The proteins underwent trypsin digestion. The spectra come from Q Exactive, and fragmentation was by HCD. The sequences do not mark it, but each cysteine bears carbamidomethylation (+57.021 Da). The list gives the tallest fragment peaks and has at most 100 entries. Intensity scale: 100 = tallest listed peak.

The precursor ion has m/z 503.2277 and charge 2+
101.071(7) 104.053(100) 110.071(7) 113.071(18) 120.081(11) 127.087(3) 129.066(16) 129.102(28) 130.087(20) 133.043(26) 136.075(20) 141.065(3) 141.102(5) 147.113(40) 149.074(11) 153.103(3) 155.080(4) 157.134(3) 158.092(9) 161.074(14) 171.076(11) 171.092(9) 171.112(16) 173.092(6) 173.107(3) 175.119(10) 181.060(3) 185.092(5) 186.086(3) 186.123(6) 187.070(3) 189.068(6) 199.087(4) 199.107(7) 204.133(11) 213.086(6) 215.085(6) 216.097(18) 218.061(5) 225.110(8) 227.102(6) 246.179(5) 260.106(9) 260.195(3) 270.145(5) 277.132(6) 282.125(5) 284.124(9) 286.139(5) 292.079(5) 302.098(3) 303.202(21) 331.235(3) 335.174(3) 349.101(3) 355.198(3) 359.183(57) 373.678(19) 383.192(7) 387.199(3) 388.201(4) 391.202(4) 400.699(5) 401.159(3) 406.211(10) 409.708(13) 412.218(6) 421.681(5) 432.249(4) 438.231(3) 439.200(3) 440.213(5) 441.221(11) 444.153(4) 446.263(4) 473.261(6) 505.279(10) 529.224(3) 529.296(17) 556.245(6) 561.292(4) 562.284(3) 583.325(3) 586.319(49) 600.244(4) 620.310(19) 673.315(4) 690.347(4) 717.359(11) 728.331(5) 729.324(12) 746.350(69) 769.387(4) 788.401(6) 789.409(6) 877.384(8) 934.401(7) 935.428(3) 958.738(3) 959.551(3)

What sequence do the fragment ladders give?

Since the precursor at m/z 503.2277 has charge 2+, its neutral mass is 1004.441 Da.

y-ion series, C-terminus onward, starting at 19.018 (water plus a proton):
y1 147.113: +128.095 = K
y2 246.179: +99.066 = V
y3 303.202: +57.023 = G
y4 432.249: +129.047 = E
y5 529.296: +97.047 = P
y6 586.319: +57.023 = G
y7 746.350: +160.031 = C(+57.02)
y8 877.384: +131.034 = M
y9 934.401: +57.017 = G
From the final y ion to the whole peptide (MH+): 71.05 = A

The b series is read from the N-terminus and starts from a proton (1.007):
b ion 129.066: +128.059 = perhaps Q, or A + G (order unknown)
b ion 260.106: +131.040 = M

So the match is AGMCGPEGVK, and its mass works out to 1004.442 Da.

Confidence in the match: 0.99
What each peak is:
101.071	a2
104.053	Imm-M
129.066	b2
129.102	y1-H2O
130.087	y1-NH3
133.043	Imm-C(cam)
147.113	y1
246.179	y2
260.106	b3
284.124	int. GPE
286.139	int. EGV
303.202	y3
349.101	int. GMC
373.678	y7++
383.192	int. PEGV
432.249	y4
439.200	y8++
444.153	int. CGPE
529.296	y5
586.319	y6
728.331	y7-H2O
729.324	y7-NH3
746.350	y7
877.384	y8
934.401	y9